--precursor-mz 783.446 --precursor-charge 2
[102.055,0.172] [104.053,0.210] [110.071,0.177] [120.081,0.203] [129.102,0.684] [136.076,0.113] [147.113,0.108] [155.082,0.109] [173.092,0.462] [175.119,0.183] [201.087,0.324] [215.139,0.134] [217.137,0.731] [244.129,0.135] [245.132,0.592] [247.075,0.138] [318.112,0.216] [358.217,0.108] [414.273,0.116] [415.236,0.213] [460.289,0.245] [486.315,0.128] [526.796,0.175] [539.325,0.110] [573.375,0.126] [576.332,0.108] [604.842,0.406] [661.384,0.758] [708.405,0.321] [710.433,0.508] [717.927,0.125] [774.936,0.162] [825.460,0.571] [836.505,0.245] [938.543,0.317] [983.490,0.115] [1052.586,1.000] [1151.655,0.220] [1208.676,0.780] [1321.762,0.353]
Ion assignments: {"y1": 175.119, "y4": 460.289, "y5": 573.375, "y6": 710.433, "y7": 825.460, "y8": 938.543, "y9": 1052.586, "y9++": 526.796, "y10": 1151.655, "y10++": 576.332, "y11": 1208.676, "y11++": 604.842, "y12": 1321.762, "y12++": 661.384, "y13++": 717.927, "b2": 245.132, "b3": 358.217, "b4": 415.236, "a2": 217.137, "parent-NH3++": 774.936, "internal AT-H2O": 155.082, "internal AT": 173.092, "internal TL": 215.139, "immonium M": 104.053, "immonium H": 110.071}
Top candidate: MLLGVNIDHIATLR
Confidence: firm
Theoretical neutral mass: 1564.8759 Da
Explained intensity: 74%
Bond coverage: 11 of 13
Organism: Akkermansia muciniphila
Measured neutral mass: 1564.877 Da

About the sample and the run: The sample analysed here came from Akkermansia muciniphila ATCC BAA-835. The sample: strain: MucT (ATCC BAA-835); material: cells; medium: basal medium; treatment: vehicle control; time: 21 h. Digestion was done with trypsin. Instrument: Orbitrap Exploris 480 (fragmentation by HCD).